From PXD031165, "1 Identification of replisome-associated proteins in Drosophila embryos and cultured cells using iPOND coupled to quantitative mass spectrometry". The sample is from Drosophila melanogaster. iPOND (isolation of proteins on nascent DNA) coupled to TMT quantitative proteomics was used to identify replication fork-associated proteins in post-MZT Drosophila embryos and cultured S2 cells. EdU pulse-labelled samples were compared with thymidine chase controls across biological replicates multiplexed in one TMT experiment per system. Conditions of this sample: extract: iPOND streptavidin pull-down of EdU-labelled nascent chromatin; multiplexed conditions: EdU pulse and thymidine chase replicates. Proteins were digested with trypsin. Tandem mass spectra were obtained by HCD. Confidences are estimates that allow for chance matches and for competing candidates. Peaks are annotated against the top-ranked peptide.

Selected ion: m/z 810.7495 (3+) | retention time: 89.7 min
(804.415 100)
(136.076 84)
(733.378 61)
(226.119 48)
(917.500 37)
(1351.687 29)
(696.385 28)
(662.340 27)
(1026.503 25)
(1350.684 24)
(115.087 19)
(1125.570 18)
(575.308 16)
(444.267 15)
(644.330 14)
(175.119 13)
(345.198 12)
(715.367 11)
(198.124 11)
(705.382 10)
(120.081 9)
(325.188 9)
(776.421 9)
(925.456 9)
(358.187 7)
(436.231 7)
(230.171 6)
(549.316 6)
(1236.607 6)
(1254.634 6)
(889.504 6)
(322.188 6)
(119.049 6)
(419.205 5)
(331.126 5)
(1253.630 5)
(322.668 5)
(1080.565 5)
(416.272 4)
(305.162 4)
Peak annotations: 175.119 = y1, 322.188 = y2, 436.231 = y3, 549.316 = y4, 696.385 = y5, 925.456 = y7, 1026.503 = y8, 1125.570 = y9, 1253.630 = y10, 1350.684 = y11, 345.198 = b1, 444.267 = b2, 575.308 = b3, 662.340 = b4, 733.378 = b5, 804.415 = b6, 917.500 = b7, 1080.565 = b8, 305.162 = y2-NH3, 419.205 = y3-NH3, 1236.607 = y10-NH3, 644.330 = b4-H2O, 715.367 = b5-H2O, 416.272 = a2, 705.382 = a5, 776.421 = a6, 889.504 = a7, 198.124 = PQ-CO internal, 226.119 = PQ internal, 325.188 = PQV internal, 331.126 = TND internal, 120.081 = immonium F, 136.076 = immonium Y, 230.171 = intact tag, 1254.634 = y10 iso1, 1351.687 = y11 iso1
ID: [TMT6plex]-DVMSAALYPQVTNDFLNFR (0.99)
Elemental formula: C107[13C]4H169N26[15N]O32S
Theoretical neutral mass: 2429.2252 Da
Share of listed intensity explained: 95%
Bond coverage: 17 of 18
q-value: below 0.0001
Stretches of unproven order: N13-D14